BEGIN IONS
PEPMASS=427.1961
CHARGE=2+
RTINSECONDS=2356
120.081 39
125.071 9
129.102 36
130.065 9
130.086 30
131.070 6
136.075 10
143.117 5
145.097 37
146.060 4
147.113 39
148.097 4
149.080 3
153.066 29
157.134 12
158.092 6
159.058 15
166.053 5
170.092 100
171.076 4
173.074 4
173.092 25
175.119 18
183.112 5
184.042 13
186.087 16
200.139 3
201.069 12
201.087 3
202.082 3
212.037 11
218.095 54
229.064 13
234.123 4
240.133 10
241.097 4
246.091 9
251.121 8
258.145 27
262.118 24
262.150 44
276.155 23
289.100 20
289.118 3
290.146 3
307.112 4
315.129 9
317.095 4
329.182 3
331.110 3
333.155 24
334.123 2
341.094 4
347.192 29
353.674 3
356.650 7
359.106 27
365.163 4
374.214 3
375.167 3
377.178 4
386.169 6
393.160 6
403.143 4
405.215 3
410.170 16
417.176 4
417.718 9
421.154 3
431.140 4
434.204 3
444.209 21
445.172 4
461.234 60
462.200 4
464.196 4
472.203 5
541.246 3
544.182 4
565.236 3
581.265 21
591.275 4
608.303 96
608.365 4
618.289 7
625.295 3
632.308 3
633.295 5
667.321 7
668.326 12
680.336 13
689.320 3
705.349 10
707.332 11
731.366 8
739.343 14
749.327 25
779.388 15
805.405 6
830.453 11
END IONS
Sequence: NMFNAEK
Probability: 0.99
Modified residues: none
Error: -2.7 ppm
Backbone bonds with an ion: 6 of 6
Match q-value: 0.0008
Protein match: 40S ribosomal protein S15a (AXG93_209s1160, A0A176W5G8)
Peak identities: 120.081 imm(F), 129.102 y_1-H2O, 130.086 y_1-NH3, 147.113 y_1, 218.095 a_2, 229.064 b_2-NH3, 246.091 b_2, 258.145 y_2-H2O, 276.155 y_2, 315.129 internal NAE, 329.182 y_3-H2O, 333.155 internal FNA, 347.192 y_3, 365.163 a_3, 393.160 b_3, 444.209 y_4-NH3, 461.234 y_4, 462.200 internal FNAE, 464.196 internal MFNA, 591.275 y_5-NH3, 608.303 y_5, 739.343 y_6

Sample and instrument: The sample was prepared from Marchantia polymorpha. enzyme=trypsin. The instrument was Orbitrap Exploris 480, and the fragmentation method was HCD.